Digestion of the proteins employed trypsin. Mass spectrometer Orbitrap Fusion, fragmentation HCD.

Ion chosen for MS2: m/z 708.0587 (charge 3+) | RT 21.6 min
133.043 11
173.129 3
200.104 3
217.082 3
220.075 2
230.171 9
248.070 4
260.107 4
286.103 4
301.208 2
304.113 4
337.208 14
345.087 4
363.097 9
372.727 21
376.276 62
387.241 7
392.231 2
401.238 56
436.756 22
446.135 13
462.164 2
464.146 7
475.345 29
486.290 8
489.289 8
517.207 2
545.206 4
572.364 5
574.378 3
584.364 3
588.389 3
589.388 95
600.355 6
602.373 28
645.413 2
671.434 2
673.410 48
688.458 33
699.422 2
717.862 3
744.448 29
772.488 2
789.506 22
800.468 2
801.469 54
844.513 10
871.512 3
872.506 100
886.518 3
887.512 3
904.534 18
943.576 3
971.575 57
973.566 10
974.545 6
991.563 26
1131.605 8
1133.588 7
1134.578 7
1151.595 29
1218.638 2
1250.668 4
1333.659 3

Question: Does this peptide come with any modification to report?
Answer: Modified: yes (a TMT 6/10/11-plex tag on the N-terminus, carbamidomethylation on C10 and a TMT 6/10/11-plex tag on K17).

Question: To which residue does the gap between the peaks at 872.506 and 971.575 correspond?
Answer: Gap 99.069: valine (V), residue mass 99.068.

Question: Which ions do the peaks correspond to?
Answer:
ion	m/z
y1	376.276
y2	475.345
y3	589.388
y4	688.458
y5	789.506
y6	904.534
y7	991.563
y8	1151.595
y9	1250.668
b1	301.208
b3	489.289
b4	602.373
b5	673.410
b6	744.448
b7	801.469
b8	872.506
b9	971.575
b10	1131.605
b11	1218.638
b12	1333.659
y3-NH3	572.364
y4-NH3	671.434
y6-H2O	886.518
y6-NH3	887.512
y7-NH3	974.545
y8-H2O	1133.588
y8-NH3	1134.578
b4-H2O	584.364
a4	574.378
a5	645.413
a8	844.513
a9	943.576
AAG internal	200.104
DT internal	217.082
C(+57.02)S-CO internal	220.075
C(+57.02)S internal	248.070
VC(+57.02) internal	260.107
SDT-H2O internal	286.103
SDT internal	304.113
C(+57.02)SD-H2O internal	345.087
C(+57.02)SD internal	363.097
VC(+57.02)SD internal	462.164
C(+57.02)SDT internal	464.146
immonium C(cam)	133.043
cleaved tag	230.171

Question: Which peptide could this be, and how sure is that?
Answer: (+229.16)-ASTLAAGAVC(+57.02)SDTVNVK(+229.16)
Confidence in the match: 0.99
Other candidates: none close

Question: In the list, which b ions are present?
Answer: b1, b3, b4, b5, b6, b7, b8, b9, b10, b11 and b12.